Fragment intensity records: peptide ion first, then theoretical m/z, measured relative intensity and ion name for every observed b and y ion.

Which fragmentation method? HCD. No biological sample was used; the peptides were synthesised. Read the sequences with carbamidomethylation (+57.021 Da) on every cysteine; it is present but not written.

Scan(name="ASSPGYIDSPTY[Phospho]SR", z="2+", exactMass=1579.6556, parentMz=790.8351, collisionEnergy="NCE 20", data={563.246: (3, "b6"), 668.284: (47, "y11^2"), 676.330: (3, "b7"), 703.281: (5, "y5"), 711.800: (15, "y12^2"), 755.317: (1, "y13^2"), 791.357: (100, "b8"), 878.389: (1, "b9"), 905.340: (8, "y7"), 1018.424: (7, "y8"), 1335.562: (1, "y11")})

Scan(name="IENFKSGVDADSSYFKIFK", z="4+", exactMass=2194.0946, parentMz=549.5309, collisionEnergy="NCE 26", data={147.113: (7, "y1"), 243.134: (56, "b2"), 294.181: (6, "y2"), 316.674: (3, "b5^2"), 360.190: (2, "b6^2"), 388.701: (2, "b7^2"), 407.265: (3, "y3"), 423.250: (2, "y6^2"), 438.235: (7, "b8^2"), 440.887: (3, "y11^3"), 466.766: (3, "y7^2"), 473.910: (3, "y12^3"), 495.748: (3, "b9^2"), 510.282: (17, "y8^2"), 521.928: (1, "y14^3"), 535.360: (3, "y4"), 567.795: (22, "y9^2"), 603.314: (36, "y10^2"), 613.649: (5, "y16^3"), 632.340: (4, "b5"), 651.663: (99, "y17^3"), 660.827: (100, "y11^2"), 682.429: (8, "y5"), 694.677: (19, "y18^3"), 710.361: (17, "y12^2"), 719.372: (3, "b6"), 738.872: (16, "y13^2"), 776.394: (7, "b7"), 782.388: (32, "y14^2"), 845.492: (5, "y6"), 875.462: (3, "b8"), 932.524: (6, "y7"), 1019.556: (6, "y8"), 1134.583: (3, "y9")})

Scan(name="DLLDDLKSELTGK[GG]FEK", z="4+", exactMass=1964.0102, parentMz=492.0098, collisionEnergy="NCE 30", data={147.113: (17, "y1"), 229.118: (79, "b2"), 276.155: (17, "y2"), 333.184: (7, "y4^2"), 361.695: (15, "y5^2"), 412.219: (21, "y6^2"), 423.224: (23, "y3"), 457.229: (10, "b4"), 579.640: (24, "y14^3"), 640.846: (27, "y10^2"), 665.362: (17, "y4"), 697.388: (20, "y11^2"), 722.383: (70, "y5"), 754.901: (49, "y12^2"), 812.415: (100, "y13^2"), 823.431: (54, "y6"), 936.515: (11, "y7"), 1065.557: (9, "y8"), 1152.589: (15, "y9")})

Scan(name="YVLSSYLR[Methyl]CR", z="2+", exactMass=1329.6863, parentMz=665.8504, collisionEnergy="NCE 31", data={175.119: (25, "y1"), 263.139: (100, "b2"), 335.150: (7, "y2"), 376.223: (11, "b3"), 391.211: (6, "y5^2"), 434.727: (5, "y6^2"), 478.243: (7, "y7^2"), 534.785: (46, "y8^2"), 584.319: (7, "y9^2"), 868.446: (7, "y6"), 955.478: (9, "y7")})